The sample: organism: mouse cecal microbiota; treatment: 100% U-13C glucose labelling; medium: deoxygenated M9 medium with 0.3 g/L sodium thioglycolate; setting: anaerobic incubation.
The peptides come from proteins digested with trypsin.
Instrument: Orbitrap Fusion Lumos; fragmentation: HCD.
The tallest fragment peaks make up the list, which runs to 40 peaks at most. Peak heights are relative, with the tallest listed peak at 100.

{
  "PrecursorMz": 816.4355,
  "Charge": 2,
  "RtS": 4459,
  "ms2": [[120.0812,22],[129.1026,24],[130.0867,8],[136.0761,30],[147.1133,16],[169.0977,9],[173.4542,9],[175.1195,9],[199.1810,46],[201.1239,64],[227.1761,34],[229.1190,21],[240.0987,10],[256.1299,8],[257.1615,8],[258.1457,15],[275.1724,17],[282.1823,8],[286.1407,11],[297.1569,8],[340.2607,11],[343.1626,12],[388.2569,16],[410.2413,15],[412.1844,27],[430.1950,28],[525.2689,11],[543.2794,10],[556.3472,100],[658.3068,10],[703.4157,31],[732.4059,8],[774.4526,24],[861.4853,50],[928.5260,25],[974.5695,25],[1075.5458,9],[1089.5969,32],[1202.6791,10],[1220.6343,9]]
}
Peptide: DLGGSLDLSAFPALQK
Match confidence: 99%
Elemental formula: C73H118N18O24; Calculated mass: 1630.8566 Da; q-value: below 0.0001; Measured neutral mass: 1630.856 Da; Stretches of unproven order: D1-L2, P12-A13
Fragment ions: y5 556.35; a2 201.12; y8 861.49; y10 1089.60; y6 703.42; b5 430.20; b5-H2O 412.18; y9 974.57; y1-H2O 129.10; y7 774.45; imm(F) 120.08; b2 229.12; y2 275.17; y1 147.11; y3 388.26; a3 258.15; int. PALQ 410.24; b4 343.16; b6-H2O 525.27; b3 286.14; y11 1202.68; b6 543.28; b7 658.31; int. PA 169.10; int. PAL 282.18; y2-H2O 257.16; y1-NH3 130.09
Likely co-fragmented peptide: IILAYEPVWAIGTGK [z=2] - b2 227.18; b3 340.26; y7 732.41; y9 928.53; y11 1220.63